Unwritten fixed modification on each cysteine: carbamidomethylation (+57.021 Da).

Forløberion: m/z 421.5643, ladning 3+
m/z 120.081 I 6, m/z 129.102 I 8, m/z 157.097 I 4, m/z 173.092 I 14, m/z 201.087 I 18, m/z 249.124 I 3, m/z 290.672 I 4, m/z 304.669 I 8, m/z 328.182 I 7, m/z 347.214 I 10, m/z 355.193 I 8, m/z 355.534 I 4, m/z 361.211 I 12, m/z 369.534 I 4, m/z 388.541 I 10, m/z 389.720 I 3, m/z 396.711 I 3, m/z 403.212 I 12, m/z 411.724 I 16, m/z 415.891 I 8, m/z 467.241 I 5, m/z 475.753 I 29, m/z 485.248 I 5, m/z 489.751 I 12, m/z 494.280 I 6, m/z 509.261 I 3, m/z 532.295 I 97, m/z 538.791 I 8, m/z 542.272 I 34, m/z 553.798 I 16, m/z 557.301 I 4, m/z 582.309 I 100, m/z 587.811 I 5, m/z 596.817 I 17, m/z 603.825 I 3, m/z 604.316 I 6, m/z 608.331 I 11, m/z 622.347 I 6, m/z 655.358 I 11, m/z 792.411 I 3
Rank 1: VGKWHLGFYR - secure, 99%
Modified residues: none | Calculated monoisotopic mass: 1261.6720 Da | Residues the ladder does not order: F8-R10
Marked peaks:
mz,ion
120.08,imm. F
129.10,a(2)
157.10,b(2)
304.67,b(5)++
328.18,y(5)++
361.21,b(6)++
369.53,y(8)+++
388.54,y(9)+++
389.72,b(7)++
396.71,y(6)++
415.89,precursor-NH3+++
467.24,y(3)-H2O
485.25,y(3)
489.75,y(7)++
509.26,internal GKWH
542.27,y(4)
553.80,y(8)++
582.31,y(9)++
608.33,b(5)
655.36,y(5)
792.41,y(6)

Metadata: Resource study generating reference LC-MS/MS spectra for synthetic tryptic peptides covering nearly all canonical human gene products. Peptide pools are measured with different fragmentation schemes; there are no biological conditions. Experimental condition: run type: standard. The fragmentation method was HCD. Origin: chemical peptide synthesis.